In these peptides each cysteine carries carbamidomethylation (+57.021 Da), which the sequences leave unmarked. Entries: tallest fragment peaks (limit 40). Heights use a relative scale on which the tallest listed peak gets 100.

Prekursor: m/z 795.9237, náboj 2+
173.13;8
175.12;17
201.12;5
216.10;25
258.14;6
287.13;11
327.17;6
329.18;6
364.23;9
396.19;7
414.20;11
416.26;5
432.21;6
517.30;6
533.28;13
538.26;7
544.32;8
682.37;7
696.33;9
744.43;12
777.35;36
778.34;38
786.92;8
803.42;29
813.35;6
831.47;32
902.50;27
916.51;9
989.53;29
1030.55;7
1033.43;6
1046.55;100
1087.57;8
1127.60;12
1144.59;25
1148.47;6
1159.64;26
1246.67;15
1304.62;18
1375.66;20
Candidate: LGSSSLGSASSIQAAVR (secure)
Mass error: -2.8 ppm; Cleavages seen: 11 of 16; Measured neutral mass: 1589.833 Da; Residues the ladder does not order: L1-S3, S11-I12, A14-V16
Peaks accounted for:
175.12	y1
416.26	y4
544.32	y5
744.43	y7
831.47	y8
902.50	y9
989.53	y10
1046.55	y11
1159.64	y12
1246.67	y13
258.14	b3
432.21	b5
327.17	b4-H2O
414.20	b5-H2O
786.92	precursor-H2O^2
173.13	int(SL-CO)
201.12	int(SL)
216.10	int(GSA)
329.18	int(SIQ)

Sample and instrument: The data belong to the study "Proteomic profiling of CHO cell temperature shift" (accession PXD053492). organism=Cricetulus griseus. Sample conditions: strain: CHO-K1 (monoclonal antibody producing); material: cells; medium: SFM-II; treatment: temperature shift to 31 °C. For digestion, trypsin was used. Acquisition details: instrument Orbitrap Eclipse, fragmentation HCD.